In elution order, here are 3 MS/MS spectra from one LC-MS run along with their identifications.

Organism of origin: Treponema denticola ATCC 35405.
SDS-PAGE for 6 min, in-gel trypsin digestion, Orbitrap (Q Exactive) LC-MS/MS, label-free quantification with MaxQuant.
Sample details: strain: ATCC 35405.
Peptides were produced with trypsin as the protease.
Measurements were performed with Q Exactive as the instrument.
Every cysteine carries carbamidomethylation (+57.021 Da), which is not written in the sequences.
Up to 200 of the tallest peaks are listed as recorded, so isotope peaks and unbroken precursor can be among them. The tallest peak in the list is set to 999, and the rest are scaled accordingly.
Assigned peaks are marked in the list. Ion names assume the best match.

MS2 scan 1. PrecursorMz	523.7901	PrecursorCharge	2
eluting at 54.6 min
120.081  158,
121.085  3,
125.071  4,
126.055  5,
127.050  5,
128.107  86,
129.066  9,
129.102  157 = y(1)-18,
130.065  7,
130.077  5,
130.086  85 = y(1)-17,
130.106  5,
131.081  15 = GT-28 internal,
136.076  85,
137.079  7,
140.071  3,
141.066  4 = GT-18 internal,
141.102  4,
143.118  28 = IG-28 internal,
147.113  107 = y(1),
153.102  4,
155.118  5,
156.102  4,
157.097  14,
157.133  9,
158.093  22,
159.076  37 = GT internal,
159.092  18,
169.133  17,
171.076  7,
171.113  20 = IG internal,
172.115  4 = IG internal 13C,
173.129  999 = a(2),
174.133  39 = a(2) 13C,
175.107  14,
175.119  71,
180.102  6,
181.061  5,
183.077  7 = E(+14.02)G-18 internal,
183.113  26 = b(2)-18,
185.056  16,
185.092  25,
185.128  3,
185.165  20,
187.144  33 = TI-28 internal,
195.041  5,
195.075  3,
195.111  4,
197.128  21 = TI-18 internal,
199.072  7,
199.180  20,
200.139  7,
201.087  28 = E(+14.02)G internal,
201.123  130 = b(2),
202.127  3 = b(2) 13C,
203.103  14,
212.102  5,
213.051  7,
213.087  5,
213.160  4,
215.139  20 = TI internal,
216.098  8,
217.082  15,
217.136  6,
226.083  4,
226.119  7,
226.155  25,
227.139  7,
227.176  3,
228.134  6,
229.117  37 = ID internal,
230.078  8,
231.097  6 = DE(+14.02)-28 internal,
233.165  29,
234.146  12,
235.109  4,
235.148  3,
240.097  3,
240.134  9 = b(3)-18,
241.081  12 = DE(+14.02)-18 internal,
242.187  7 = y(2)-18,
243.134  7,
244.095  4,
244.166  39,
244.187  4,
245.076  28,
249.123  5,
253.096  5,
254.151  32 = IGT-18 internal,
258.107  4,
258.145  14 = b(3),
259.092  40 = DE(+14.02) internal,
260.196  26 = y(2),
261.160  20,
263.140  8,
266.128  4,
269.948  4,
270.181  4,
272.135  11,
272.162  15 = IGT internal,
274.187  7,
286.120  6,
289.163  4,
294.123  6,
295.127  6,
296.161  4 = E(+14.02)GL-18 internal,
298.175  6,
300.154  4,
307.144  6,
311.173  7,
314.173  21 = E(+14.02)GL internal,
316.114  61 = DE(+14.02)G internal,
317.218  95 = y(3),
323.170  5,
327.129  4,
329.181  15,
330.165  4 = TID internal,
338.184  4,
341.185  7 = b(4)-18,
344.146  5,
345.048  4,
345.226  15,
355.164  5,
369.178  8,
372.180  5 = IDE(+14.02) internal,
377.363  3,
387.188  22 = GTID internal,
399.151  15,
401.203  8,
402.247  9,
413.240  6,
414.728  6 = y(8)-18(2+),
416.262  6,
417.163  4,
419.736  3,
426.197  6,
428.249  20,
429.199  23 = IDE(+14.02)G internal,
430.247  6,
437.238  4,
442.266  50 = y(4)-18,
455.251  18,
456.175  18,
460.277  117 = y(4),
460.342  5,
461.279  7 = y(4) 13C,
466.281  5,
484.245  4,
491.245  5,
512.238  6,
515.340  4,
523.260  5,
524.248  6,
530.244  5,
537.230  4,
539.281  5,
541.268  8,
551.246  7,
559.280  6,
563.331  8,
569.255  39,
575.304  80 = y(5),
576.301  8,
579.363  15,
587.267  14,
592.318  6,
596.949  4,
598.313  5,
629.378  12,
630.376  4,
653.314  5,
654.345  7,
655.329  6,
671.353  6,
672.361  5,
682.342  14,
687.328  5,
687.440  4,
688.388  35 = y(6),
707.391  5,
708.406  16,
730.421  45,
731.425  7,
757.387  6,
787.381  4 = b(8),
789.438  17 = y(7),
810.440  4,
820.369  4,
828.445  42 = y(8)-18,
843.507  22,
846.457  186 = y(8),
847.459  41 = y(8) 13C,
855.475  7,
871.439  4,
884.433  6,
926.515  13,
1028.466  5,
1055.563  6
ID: SIGTIDE(+14.02)GLK (90%)

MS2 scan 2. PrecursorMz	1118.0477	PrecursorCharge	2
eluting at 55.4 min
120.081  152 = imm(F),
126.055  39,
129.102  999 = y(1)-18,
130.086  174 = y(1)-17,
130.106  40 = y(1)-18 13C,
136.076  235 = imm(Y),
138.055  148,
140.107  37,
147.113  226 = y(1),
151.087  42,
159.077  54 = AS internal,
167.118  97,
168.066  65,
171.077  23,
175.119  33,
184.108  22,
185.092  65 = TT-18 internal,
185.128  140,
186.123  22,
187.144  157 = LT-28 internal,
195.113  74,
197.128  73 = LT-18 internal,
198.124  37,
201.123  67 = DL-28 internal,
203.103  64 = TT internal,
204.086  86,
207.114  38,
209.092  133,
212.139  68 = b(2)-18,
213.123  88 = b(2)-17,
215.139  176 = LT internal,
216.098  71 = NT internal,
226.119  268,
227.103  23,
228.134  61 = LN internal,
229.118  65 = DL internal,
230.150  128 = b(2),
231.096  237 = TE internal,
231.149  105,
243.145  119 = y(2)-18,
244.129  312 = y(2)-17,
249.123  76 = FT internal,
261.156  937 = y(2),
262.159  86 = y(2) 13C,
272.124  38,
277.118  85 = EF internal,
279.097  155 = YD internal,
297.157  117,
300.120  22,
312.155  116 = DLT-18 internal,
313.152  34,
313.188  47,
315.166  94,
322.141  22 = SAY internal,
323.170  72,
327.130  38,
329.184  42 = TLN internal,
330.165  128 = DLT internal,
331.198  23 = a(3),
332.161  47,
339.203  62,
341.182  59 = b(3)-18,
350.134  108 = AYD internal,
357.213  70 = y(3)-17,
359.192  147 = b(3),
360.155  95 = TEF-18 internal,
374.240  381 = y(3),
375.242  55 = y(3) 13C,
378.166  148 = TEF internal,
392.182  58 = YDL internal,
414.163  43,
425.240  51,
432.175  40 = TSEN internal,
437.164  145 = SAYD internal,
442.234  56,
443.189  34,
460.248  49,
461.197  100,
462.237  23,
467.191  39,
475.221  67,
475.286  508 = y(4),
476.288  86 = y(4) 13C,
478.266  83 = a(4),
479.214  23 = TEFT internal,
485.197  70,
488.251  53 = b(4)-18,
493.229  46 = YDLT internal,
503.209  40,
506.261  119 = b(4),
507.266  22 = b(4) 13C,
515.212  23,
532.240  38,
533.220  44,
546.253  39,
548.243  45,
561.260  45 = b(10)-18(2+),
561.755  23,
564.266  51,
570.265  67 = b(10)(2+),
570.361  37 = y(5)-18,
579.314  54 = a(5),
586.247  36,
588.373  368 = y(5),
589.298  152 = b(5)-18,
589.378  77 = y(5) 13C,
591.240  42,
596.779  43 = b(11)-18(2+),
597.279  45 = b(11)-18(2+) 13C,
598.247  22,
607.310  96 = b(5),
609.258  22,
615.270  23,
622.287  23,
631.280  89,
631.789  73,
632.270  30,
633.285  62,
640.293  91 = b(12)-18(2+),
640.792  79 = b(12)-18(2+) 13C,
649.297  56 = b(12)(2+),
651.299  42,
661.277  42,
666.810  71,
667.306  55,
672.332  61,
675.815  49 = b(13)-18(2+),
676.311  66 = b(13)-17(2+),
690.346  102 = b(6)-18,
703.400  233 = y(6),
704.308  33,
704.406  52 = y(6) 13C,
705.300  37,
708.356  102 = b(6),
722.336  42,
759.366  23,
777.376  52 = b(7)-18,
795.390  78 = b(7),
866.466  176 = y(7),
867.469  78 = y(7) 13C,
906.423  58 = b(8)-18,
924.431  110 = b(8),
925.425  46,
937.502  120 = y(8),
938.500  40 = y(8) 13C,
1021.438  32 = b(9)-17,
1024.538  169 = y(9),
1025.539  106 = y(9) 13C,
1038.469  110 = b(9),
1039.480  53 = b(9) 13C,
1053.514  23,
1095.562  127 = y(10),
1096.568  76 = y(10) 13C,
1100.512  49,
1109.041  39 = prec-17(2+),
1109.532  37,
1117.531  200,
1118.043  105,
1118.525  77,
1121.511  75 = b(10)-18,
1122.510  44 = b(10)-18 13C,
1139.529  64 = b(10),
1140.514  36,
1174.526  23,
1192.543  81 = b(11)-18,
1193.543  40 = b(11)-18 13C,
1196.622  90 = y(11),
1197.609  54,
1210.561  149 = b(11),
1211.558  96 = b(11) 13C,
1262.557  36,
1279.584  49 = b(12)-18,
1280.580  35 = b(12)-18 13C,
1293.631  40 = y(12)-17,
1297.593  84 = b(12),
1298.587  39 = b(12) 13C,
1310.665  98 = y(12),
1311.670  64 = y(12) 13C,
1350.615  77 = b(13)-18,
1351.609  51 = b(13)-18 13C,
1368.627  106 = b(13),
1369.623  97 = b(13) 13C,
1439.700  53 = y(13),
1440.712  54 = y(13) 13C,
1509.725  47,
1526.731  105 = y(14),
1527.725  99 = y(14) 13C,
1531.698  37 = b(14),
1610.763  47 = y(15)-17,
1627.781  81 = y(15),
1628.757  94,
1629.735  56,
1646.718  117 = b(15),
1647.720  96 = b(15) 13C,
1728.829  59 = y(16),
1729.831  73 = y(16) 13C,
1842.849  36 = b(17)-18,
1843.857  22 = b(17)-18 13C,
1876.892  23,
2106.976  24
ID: KTEFTTSENTASAYDLTLNK at M+1 (99%)

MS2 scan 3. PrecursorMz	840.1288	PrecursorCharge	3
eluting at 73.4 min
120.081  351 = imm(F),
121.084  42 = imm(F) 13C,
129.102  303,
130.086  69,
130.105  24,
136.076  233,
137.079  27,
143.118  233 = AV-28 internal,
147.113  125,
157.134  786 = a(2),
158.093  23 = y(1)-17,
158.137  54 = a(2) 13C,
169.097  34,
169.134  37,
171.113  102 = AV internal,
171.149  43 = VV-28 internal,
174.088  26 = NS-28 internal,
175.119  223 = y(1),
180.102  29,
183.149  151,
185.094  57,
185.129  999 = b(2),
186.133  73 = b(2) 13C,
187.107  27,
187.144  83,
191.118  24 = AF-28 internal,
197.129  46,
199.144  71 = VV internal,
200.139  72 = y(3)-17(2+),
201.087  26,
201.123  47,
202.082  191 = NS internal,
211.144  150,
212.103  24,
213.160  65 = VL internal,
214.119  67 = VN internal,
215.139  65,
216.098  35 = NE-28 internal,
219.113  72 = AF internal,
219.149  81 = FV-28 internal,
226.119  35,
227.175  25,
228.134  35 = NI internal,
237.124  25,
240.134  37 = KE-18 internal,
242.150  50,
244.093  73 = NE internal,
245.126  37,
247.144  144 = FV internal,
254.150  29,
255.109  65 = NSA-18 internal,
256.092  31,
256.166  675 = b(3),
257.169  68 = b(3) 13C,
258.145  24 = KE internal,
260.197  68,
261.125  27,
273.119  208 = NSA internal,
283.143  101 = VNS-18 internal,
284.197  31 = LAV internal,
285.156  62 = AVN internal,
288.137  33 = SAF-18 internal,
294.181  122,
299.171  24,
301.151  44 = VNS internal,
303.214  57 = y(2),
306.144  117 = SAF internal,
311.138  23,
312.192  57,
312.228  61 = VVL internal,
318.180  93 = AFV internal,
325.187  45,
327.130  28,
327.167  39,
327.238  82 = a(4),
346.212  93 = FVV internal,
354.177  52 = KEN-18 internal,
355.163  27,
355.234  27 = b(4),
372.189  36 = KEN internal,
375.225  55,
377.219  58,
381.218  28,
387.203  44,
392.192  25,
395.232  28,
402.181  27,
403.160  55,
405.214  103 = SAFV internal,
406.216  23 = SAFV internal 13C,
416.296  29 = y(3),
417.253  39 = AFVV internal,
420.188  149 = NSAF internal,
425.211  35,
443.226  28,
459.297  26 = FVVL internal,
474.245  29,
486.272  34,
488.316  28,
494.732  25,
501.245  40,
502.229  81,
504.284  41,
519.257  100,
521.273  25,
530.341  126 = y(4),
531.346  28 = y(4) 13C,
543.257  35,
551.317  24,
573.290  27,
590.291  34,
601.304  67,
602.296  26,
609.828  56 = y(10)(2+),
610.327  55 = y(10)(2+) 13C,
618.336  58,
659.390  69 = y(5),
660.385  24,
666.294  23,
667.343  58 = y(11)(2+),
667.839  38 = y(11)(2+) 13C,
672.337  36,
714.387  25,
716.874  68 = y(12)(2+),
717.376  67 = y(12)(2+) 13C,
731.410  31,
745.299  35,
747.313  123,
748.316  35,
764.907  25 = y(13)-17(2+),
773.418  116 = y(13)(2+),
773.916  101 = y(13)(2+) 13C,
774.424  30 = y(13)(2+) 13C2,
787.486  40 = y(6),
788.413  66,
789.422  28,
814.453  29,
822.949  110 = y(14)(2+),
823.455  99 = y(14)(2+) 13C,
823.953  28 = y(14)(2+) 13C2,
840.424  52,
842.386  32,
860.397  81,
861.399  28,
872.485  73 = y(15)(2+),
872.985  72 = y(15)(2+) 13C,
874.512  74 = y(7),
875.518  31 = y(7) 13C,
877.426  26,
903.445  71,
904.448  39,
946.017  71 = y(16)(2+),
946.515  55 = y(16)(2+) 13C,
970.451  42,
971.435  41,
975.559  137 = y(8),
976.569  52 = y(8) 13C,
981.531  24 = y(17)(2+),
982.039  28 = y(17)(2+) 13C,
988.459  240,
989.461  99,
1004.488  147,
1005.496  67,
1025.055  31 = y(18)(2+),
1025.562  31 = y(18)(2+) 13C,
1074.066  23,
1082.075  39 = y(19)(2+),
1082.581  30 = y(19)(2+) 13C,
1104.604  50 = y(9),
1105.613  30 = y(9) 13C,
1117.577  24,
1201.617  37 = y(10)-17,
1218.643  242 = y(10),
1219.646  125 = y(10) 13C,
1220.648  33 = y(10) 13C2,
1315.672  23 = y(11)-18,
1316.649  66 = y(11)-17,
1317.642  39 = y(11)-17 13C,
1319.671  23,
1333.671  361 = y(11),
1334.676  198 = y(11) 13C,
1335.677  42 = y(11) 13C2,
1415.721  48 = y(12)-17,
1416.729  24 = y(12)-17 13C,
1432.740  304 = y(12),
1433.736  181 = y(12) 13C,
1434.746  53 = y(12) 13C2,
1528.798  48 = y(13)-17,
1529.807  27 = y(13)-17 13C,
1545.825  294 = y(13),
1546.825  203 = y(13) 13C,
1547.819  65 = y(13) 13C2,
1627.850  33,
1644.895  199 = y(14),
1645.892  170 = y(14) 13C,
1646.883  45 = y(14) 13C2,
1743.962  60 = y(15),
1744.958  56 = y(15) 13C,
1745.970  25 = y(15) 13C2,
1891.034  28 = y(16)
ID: ALAVNSAFVVLVDNETSKENIKR at M+1 (99%)